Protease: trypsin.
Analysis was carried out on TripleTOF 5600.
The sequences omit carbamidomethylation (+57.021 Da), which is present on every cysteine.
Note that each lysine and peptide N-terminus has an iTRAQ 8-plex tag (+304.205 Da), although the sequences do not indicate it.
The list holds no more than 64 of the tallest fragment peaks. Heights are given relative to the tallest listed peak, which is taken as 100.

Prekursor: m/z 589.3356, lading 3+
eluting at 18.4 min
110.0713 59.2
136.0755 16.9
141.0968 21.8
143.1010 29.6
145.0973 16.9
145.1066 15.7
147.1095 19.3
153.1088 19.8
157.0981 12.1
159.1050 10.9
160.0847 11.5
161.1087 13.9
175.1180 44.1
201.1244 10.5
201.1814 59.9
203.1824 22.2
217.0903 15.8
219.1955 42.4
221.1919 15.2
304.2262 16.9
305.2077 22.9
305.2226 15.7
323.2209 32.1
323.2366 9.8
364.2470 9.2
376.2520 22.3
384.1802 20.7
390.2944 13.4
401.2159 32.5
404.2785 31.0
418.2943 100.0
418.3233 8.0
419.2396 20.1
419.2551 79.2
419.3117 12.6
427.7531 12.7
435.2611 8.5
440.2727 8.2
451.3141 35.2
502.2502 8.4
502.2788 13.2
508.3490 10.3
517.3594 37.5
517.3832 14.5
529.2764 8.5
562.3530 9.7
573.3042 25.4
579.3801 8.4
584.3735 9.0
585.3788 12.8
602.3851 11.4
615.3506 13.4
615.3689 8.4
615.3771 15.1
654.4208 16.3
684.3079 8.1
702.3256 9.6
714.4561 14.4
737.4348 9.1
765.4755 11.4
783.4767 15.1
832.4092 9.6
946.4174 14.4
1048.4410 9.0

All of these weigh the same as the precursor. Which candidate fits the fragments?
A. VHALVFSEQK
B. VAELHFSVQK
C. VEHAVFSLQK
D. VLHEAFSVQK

VLHEAFSVQK, labeled D. Ion matches (b and y): 3 for A, 5 for B, 3 for C and 8 for D.

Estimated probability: 99%
Fragment matches: 451.3141 y1 | 579.3801 y2 | 765.4755 y4 | 404.2785 b1 | 517.3594 b2 | 654.4208 b3 | 783.4767 b4 | 427.7531 b5^2 | 562.3530 y2-17 | 110.0713 H immonium